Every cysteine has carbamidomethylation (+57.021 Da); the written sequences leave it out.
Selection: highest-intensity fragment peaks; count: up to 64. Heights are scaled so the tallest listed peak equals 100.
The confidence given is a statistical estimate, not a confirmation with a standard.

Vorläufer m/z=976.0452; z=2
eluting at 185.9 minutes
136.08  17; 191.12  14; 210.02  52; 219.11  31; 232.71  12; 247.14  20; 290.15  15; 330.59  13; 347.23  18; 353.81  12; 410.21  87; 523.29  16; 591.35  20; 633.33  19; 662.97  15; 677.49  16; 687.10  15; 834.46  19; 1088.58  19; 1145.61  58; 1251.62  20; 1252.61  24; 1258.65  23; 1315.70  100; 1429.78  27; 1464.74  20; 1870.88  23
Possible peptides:
1. VFYLIGLGLGDVEDITVK [fairly confident]
Modified residues: none
Calculated monoisotopic mass: 1950.0714 Da
Error: +2.3 ppm
Share of listed intensity explained: 46%
From protein: diphthine methyl ester synthase (dph-5, Q17514)
Residues: 2-19
Order not shown by the fragments: V1-F2, G6-L7, L9-I15, T16-K18
Peak annotations:
  347.23 y3
  1088.58 y10
  1145.61 y11
  1315.70 y13
  247.14 b2
  410.21 b3
  523.29 b4
  136.08 immonium Y

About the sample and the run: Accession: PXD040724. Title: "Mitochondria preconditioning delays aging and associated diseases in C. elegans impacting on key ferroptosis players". Sample organism: Caenorhabditis elegans. The sample: material: whole worms; extract: tryptic digest of worm lysate. Proteolysis: trypsin. Which instrument? Q Exactive.